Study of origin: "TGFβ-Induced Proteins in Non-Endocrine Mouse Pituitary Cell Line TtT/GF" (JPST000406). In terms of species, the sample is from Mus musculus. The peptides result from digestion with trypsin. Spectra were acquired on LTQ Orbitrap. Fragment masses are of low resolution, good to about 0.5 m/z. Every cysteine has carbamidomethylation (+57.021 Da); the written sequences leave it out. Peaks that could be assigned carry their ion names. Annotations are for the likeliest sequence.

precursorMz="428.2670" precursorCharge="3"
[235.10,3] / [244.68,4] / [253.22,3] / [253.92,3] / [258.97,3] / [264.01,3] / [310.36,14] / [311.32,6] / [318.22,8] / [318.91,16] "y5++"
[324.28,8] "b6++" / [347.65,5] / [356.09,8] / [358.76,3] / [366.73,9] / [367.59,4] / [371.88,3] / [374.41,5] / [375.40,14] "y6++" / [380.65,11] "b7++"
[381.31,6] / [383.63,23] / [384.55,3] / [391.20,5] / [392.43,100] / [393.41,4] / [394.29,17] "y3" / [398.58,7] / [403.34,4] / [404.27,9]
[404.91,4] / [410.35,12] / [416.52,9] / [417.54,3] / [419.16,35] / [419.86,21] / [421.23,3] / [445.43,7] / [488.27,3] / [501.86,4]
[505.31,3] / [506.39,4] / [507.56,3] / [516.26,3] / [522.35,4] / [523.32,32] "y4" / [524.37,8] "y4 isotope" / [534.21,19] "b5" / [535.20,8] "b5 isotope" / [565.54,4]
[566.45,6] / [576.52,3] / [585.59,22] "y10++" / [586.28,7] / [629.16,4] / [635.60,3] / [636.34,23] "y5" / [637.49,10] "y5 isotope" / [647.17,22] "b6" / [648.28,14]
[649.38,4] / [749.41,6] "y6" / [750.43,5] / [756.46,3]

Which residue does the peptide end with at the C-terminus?
K (lysine).

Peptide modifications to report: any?
Yes, the peptide is modified: a heavy SILAC label on K11.

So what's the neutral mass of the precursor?
1281.779 Da, i.e. (m/z − 1.00728) × 3.

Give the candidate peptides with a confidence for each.
* LPHSVLLEIQK(+6.02) | 99%

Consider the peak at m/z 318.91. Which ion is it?
m/z 318.91 is labelled y5++, which refers to the last 5 residues (LEIQK), charge 2+.

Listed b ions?
b5, b6 and b7.